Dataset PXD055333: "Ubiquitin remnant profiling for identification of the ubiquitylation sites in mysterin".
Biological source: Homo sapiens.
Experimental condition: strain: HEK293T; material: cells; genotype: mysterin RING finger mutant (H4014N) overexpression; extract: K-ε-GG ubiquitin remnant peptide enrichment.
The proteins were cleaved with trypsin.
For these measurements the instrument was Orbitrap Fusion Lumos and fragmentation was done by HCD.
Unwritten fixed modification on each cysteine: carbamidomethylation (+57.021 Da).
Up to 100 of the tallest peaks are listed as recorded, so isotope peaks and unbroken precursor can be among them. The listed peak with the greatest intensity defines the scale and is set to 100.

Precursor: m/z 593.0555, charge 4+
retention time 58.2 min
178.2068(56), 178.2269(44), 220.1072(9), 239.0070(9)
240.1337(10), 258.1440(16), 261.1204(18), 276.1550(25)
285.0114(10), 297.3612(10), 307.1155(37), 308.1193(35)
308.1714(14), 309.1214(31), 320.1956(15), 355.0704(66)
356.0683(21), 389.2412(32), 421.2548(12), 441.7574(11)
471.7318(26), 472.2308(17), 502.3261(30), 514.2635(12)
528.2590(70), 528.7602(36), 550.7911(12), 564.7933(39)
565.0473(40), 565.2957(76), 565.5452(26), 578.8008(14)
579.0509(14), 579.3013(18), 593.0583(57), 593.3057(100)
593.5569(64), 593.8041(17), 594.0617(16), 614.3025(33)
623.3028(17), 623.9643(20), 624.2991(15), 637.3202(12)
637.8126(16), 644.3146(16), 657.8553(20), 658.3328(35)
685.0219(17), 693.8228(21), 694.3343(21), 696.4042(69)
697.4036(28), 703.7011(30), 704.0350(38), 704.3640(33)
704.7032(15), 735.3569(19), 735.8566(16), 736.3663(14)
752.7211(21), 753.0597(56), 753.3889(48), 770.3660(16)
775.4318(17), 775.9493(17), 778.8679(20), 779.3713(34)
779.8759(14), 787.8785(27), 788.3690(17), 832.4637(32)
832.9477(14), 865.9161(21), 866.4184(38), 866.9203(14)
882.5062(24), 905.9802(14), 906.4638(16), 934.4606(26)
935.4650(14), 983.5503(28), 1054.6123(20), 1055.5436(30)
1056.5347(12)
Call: (+42.01)-AFGK(+114.04)SHRDPYATSVGHLIEK, 0.99
Monoisotopic mass: 2368.1924 Da
Explained intensity: 62%
Bond coverage: 12 of 19
Protein match: TOM1-like protein 1 (TOM1L1, O75674)
Position in protein: 2-21
Species: Homo sapiens
Measured neutral mass: 2368.193 Da
Fragment matches:
593.31	precursor++++ 13C
565.30	y19++++ 13C2
528.26	b8++
696.40	y6
593.56	precursor++++ 13C2
593.06	precursor++++
753.06	y19+++ 13C
753.39	y19+++ 13C2
565.05	y19++++ 13C
564.79	y19++++
866.42	b15++ 13C
704.04	y18+++ 13C
528.76	b8++ 13C
779.37	b13-NH3++
704.36	y18+++ 13C2
389.24	y3
703.70	y18+++
502.33	y4
983.55	y9
697.40	y6 13C
787.88	b13++
934.46	b16++
565.55	y19++++ 13C3
276.16	y2
882.51	y8
752.72	y19+++
865.92	b15++
693.82	b11++
657.86	y12++
778.87	b13-H2O++
1054.61	y10
735.36	b12-H2O++
261.12	b2
623.30	b16+++
593.80	precursor++++ 13C3
735.86	b12-H2O++ 13C
258.14	y2-H2O
320.20	y5++
704.70	y18+++ 13C3
779.88	b13-NH3++ 13C
308.17	internal GHL
866.92	b15++ 13C2
421.25	internal GHLI
441.76	y8++